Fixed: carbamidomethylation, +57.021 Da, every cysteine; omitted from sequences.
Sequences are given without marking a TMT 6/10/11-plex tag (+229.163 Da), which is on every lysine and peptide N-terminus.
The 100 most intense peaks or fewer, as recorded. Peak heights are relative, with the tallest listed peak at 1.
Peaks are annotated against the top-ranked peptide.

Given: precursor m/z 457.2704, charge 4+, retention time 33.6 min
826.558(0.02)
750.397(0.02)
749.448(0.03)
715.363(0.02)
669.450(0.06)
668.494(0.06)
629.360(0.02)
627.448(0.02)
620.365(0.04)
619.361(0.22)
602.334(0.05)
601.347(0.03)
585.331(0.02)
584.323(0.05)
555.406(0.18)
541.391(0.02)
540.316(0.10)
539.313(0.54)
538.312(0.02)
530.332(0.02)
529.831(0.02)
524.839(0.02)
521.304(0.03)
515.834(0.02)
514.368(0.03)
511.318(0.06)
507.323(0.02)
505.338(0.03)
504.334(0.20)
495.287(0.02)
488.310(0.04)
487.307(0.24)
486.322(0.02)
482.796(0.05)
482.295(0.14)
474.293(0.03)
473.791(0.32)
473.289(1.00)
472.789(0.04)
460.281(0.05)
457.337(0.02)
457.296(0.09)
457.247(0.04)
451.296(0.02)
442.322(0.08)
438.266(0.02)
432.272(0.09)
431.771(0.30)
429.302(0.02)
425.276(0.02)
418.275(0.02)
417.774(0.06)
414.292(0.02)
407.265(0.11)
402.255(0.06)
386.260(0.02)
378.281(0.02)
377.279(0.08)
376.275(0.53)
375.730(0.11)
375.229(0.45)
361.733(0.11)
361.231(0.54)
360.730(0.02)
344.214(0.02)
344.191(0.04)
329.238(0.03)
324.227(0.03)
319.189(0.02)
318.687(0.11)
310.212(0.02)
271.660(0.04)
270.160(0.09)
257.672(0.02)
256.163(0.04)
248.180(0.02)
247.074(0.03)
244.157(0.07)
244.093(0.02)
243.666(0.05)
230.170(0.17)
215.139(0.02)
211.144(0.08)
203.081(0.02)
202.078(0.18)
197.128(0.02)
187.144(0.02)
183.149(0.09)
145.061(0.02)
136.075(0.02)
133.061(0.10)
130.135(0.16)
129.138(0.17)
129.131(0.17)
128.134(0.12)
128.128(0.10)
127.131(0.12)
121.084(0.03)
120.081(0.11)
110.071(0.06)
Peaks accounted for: y(1) 376.275 | y(2) 504.334 | y(3) 619.361 | y(4) 750.397 | b(2) 402.255 | b(3) 539.313 | b(3)²⁺ 270.160 | b(4)²⁺ 318.687 | b(5) 749.448 | b(5)²⁺ 375.229 | b(6)²⁺ 431.771 | b(7)²⁺ 482.295 | y(2)-H2O 486.322 | y(2)-NH3 487.307 | y(2)-NH3²⁺ 244.157 | y(3)-H2O 601.347 | y(3)-NH3 602.334 | b(3)-H2O 521.304 | b(7)-H2O²⁺ 473.289 | b(8)-H2O²⁺ 529.831 | a(3) 511.318 | PL-CO internal 183.149 | LT-CO internal 187.144 | LT-H2O internal 197.128 | PL internal 211.144 | LT internal 215.139 | DQ internal 244.093 | MD internal 247.074 | PLL internal 324.227 | PLLT internal 425.276 | H immonium 110.071 | whole tag 230.170 | reporter 127.131 | reporter 128.128 | reporter 128.134 | reporter 129.131 | reporter 129.138 | reporter 130.135 | b(4)²⁺ iso1 319.189 | b(5)²⁺ iso1 375.730 | y(1) iso1 377.279 | y(1) iso2 378.281 | b(6)²⁺ iso1 432.272 | b(7)-H2O²⁺ iso1 473.791 | b(7)-H2O²⁺ iso2 474.293 | b(7)²⁺ iso1 482.796 | y(2)-NH3 iso1 488.310 | y(2) iso1 505.338 | b(8)-H2O²⁺ iso1 530.332 | b(3) iso1 540.316 | y(3) iso1 620.365
Rank 1: ATHPLLTIMDQK
Reliability: 0.99
Modifications: only the fixed ones; Elemental formula: C76[13C]8H142N18[15N]2O22S; Mass error: -0.7 ppm; Explained intensity: 71%; Bond coverage: 10 of 11; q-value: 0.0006; Measured neutral mass: 1825.052 Da; Residues whose order the peaks leave open: A1-T2

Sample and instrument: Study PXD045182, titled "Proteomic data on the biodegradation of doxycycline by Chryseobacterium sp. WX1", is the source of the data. The sample was taken from Chryseobacterium sp. P567. Sample details: strain: WX1; material: cells; time: 24 h; medium: doxycycline degradation medium. Proteins were digested with trypsin. Acquired on Orbitrap Exploris 480 with HCD.